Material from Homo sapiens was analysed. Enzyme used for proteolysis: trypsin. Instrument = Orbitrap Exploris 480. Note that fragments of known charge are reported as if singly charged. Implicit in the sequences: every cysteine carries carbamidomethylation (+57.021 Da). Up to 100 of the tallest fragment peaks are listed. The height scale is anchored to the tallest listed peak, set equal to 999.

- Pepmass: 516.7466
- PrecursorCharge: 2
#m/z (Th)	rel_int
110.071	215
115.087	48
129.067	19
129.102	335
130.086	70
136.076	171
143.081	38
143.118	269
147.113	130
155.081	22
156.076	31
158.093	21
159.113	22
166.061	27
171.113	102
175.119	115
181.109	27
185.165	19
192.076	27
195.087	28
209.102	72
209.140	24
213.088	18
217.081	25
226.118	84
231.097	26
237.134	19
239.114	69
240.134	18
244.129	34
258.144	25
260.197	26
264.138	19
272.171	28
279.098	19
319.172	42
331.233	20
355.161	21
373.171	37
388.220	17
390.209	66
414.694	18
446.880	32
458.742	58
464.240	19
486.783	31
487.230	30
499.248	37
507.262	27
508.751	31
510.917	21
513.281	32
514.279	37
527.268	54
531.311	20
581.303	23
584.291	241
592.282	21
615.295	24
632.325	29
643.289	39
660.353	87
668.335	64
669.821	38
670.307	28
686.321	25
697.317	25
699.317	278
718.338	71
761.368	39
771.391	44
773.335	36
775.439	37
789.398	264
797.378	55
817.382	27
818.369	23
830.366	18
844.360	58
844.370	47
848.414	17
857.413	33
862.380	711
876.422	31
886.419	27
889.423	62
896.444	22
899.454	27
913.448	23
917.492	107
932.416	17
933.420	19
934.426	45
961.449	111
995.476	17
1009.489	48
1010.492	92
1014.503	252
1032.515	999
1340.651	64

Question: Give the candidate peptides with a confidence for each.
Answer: AVYDGHAGSR (prob. 99%)

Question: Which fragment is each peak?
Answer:
ion	m/z
immonium H	110.071
immonium Y	136.076
a2	143.118
y1-NH3	158.093
b2	171.113
y1	175.119
y5++	264.138
y3	319.172
y4	390.209
y5	527.268
y6	584.291
b6	643.289
y7	699.317
y8-H2O	844.370
y8	862.380
y9	961.449